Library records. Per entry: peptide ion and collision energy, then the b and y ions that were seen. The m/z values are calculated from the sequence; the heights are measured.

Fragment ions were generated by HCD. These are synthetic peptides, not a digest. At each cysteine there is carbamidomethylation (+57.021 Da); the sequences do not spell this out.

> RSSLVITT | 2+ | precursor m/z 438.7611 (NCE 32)
"120.066","31" (y1)
"221.113","27" (y2)
"272.166","1" (b5++)
"331.172","3" (b3)
"379.232","4" (b7++)
"444.257","27" (b4)
"543.325","100" (b5)
"656.409","62" (b6)
"757.457","11" (b7)

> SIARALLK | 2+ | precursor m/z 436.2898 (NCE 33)
"147.113","73" (y1)
"201.123","19" (b2)
"250.153","2" (b5++)
"260.197","22" (y2)
"272.160","3" (b3)
"336.232","2" (y6++)
"373.281","2" (y3)
"392.774","4" (y7++)
"428.262","11" (b4)
"444.318","2" (y4)
"499.299","21" (b5)
"600.419","5" (y5)
"612.383","100" (b6)
"671.456","64" (y6)
"725.467","69" (b7)
"784.540","3" (y7)

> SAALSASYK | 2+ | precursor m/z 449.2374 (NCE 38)
"147.113","49" (y1)
"159.076","100" (b2)
"230.114","41" (b3)
"310.176","31" (y2)
"334.684","2" (y6++)
"343.198","4" (b4)
"397.208","29" (y3)
"430.230","4" (b5)
"468.245","19" (y4)
"555.277","82" (y5)
"668.361","40" (y6)
"739.398","61" (y7)
"810.436","5" (y8)

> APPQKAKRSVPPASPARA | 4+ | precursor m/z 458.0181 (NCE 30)
"169.097","25" (b2)
"207.627","35" (y4++)
"246.156","2" (y2)
"251.143","11" (y5++)
"266.150","4" (b3)
"317.193","14" (y3)
"335.188","2" (y7++)
"383.714","12" (y8++)
"387.568","22" (b11+++)
"414.246","100" (y4)
"419.919","17" (b12+++)
"439.272","3" (b8++)
"443.598","3" (b13+++)
"472.609","2" (b14+++)
"479.288","2" (y14+++)
"501.278","51" (y5)
"522.303","3" (b5)
"532.322","7" (b10++)
"554.325","32" (y16+++)
"554.815","2" (y11++)
"572.315","26" (y6)
"580.672","4" (b17+++)
"580.849","30" (b11++)
"586.676","9" (y17+++)
"593.341","2" (b6)
"629.375","12" (b12++)
"654.381","3" (y13++)
"664.893","34" (b13++)
"669.368","12" (y7)
"708.410","7" (b14++)
"718.428","6" (y14++)
"766.421","4" (y8)
"1063.637","4" (b10)
"1160.690","3" (b11)

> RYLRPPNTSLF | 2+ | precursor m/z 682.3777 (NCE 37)
"166.086","68" (y1)
"279.170","32" (y2)
"320.172","15" (b2)
"433.256","30" (b3)
"449.256","8" (b7++)
"499.780","8" (b8++)
"543.296","37" (b9++)
"589.357","35" (b4)
"599.838","18" (b10++)
"678.346","13" (y6)
"775.398","100" (y7)
"897.505","8" (b7)
"931.500","20" (y8)
"998.553","8" (b8)
"1044.584","43" (y9)
"1207.647","58" (y10)

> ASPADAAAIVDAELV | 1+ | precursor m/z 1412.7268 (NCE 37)
"159.076","17" (b2)
"256.129","38" (b3)
"327.166","43" (b4)
"442.193","33" (b5)
"513.230","57" (b6)
"584.267","100" (b7)
"655.305","77" (b8)
"768.389","14" (b9)

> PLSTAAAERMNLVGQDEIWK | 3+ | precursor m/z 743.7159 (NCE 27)
"147.113","4" (y1)
"211.144","28" (b2)
"298.176","12" (b3)
"333.192","10" (y2)
"399.224","3" (b4)
"446.276","2" (y3)
"470.261","4" (b5)
"541.298","4" (b6)
"571.785","5" (b11++)
"575.319","5" (y4)
"628.327","8" (b12++)
"677.861","3" (b13++)
"690.346","1" (y5)
"744.885","2" (y12++)
"770.401","1" (b15++)
"809.406","3" (y13++)
"818.404","1" (y6)
"827.914","2" (b16++)
"844.925","10" (y14++)
"875.426","14" (y7)
"880.443","24" (y15++)
"915.962","16" (y16++)
"966.486","20" (y17++)
"974.494","4" (y8)
"1010.002","100" (y18++)
"1066.544","19" (y19++)
"1255.646","1" (b12)

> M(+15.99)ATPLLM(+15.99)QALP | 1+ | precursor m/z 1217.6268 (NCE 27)
"219.080","20" (b2)
"320.127","17" (b3)
"530.264","31" (b5)
"643.348","49" (b6)
"790.384","33" (b7)
"898.507","21" (y8)
"918.442","22" (b8)
"989.479","100" (b9)
"1102.563","86" (b10)

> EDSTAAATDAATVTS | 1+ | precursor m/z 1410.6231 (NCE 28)
"504.194","25" (b5)
"575.231","57" (b6)
"646.268","88" (b7)
"747.316","52" (b8)
"862.342","72" (b9)
"933.380","100" (b10)
"1004.417","64" (b11)
"1105.464","42" (b12)

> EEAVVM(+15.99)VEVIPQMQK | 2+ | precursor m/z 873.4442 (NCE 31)
"147.113","5" (y1)
"259.092","9" (b2)
"275.171","4" (y2)
"330.130","24" (b3)
"406.212","10" (y3)
"429.198","14" (b4)
"528.266","4" (b5)
"534.270","2" (y4)
"631.323","100" (y5)
"675.302","6" (b6)
"744.407","15" (y6)
"774.370","3" (b7)
"843.476","8" (y7)
"903.413","3" (b8)
"972.518","15" (y8)
"1002.481","2" (b9)
"1071.587","13" (y9)
"1218.622","8" (y10)
"1317.691","7" (y11)

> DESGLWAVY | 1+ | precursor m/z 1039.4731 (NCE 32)
"182.081","6" (y1)
"245.077","20" (b2)
"281.150","28" (y2)
"332.109","20" (b3)
"389.130","46" (b4)
"502.214","55" (b5)
"688.294","54" (b6)
"759.331","100" (b7)
"858.399","32" (b8)

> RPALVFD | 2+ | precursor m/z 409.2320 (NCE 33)
"134.045","23" (y1)
"254.161","2" (b2)
"281.113","28" (y2)
"325.198","8" (b3)
"438.282","62" (b4)
"537.351","100" (b5)
"684.419","9" (b6)